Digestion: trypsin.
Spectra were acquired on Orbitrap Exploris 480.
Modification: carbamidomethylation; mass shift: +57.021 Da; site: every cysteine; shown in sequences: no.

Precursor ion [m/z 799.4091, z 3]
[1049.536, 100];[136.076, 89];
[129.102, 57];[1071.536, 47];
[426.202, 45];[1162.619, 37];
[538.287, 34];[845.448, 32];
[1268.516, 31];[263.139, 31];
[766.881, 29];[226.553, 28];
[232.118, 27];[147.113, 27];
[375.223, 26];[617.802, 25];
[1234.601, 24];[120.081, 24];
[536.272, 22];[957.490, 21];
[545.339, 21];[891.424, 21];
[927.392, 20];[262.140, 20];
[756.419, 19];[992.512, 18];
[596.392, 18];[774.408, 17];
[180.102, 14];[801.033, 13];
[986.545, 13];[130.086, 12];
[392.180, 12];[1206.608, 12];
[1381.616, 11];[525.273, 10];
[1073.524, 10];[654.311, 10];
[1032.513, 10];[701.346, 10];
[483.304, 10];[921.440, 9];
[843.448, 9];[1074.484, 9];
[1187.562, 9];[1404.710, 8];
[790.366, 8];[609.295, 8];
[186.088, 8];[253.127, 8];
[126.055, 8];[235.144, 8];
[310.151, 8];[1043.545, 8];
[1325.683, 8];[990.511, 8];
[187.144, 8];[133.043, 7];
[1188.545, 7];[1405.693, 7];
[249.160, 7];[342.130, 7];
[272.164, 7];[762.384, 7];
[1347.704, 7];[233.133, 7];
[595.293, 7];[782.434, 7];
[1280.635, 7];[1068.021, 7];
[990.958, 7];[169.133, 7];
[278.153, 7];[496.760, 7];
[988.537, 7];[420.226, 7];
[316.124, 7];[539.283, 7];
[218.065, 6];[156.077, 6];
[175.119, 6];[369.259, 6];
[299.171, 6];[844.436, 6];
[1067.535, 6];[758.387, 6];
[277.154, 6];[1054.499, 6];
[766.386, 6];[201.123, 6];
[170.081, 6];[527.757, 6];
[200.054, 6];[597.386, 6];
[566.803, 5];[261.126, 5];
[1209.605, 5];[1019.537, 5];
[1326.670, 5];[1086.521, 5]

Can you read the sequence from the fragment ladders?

The uncharged mass of the precursor at m/z 799.4091 (3+) is 2395.205 Da.

From the C-terminus, the y series, with water plus one proton (19.018) as its origin:
y1 147.113: +128.095 = K
y? 545.339: +398.226 = residues not identified by this step
y? 774.408: +229.069 = a gap that fits D + N (order open)
y? 845.448: +71.040 = A
y? 992.512: +147.064 = F
y? 1049.536: +57.024 = G
y? 1162.619: +113.083 = L/I
y? 1325.683: +163.064 = Y
Whole peptide (MH+) minus the last y ion: 1070.53 = residues not identified by this step

The b ions, taken from the N-terminus, build up from a proton (1.007):
b? 369.259: +368.252 = residues not identified by this step
b? 483.304: +114.045 = N
b? 596.392: +113.088 = L/I
b? 756.419: +160.027 = C(+57.02)
b? 843.448: +87.029 = S
b? 957.490: +114.042 = N
b? 1071.536: +114.046 = N
b? 1234.601: +163.065 = Y
b? 1404.710: +170.109 = a gap that fits A + V, or G + L/I (order open)

From these steps alone: (368.252 Da)NLCSNNYLGFA(229.069 Da)(398.226 Da)K. Each L may be isoleucine.

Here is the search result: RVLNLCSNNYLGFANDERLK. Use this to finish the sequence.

368.252 = RVL (calculated 368.254)
229.069 = ND (calculated 229.070)
398.226 = ERL (calculated 398.228)
Calculated mass 2395.207 Da; observed 2395.205 Da.

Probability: 0.99
Assignments: y9 1049.536 | imm. Y 136.076 | y1-18 129.102 | b9 1071.536 | y10 1162.619 | y7 845.448 | y1 147.113 | b10^2 617.802 | b10 1234.601 | b2-17^2 120.081 | b9^2 536.272 | b8 957.490 | y4 545.339 | b6 756.419 | y8 992.512 | b5 596.392 | y6 774.408 | y1-17 130.086 | a10 1206.608 | y9^2 525.273 | y9-17 1032.513 | b4 483.304 | b7 843.448 | b12 1404.710 | b10-17^2 609.295 | internal-AN 186.088 | a9 1043.545 | y11 1325.683 | imm. C(cam) 133.043 | internal-YL-28 249.160 | b17^2 990.958 | y8^2 496.760 | internal-SNN 316.124 | b3 369.259 | internal-YL 277.154 | b9-17 1054.499 | b9-17^2 527.757